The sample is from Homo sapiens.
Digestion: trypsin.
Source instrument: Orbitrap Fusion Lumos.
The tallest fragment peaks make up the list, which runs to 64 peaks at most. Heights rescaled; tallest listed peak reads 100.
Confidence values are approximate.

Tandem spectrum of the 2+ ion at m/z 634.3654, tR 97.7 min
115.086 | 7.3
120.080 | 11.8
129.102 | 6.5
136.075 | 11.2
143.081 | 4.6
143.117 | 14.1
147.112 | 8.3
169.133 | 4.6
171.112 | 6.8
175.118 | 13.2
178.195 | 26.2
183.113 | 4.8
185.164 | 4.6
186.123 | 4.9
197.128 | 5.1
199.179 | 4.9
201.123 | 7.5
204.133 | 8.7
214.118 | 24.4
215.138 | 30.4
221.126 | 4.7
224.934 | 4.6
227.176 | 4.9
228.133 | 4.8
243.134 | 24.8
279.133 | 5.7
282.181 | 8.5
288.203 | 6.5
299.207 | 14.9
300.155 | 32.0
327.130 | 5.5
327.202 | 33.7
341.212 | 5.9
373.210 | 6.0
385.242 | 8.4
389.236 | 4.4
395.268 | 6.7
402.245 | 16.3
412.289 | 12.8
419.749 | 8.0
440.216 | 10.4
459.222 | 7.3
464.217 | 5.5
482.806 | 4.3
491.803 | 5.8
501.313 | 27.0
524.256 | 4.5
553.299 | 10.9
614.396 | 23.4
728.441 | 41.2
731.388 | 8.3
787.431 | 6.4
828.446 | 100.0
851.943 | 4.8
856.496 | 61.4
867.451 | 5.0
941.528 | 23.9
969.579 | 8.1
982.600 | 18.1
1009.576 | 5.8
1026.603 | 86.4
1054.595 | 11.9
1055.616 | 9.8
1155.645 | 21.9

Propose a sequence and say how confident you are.
1. GGVLLPNDLLEK | confident

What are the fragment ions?
828.446 y7, 327.202 b4, 214.118 b3, 941.528 y8, 299.207 a4, 1054.595 y9, 553.299 internal PNDLL, 731.388 y6, 147.112 y1, 129.102 y1-18, 327.130 internal PND, 186.123 a3, 389.236 y3
Probably mixed in: IEGLQNLVNLR [z=2] - 175.118 y1, 243.134 b2, 288.203 y2, 300.155 b3, 402.245 y3, 501.313 y4, 614.396 y5, 728.441 y6, 856.496 y7, 969.579 y8, 1026.603 y9, 1155.645 y10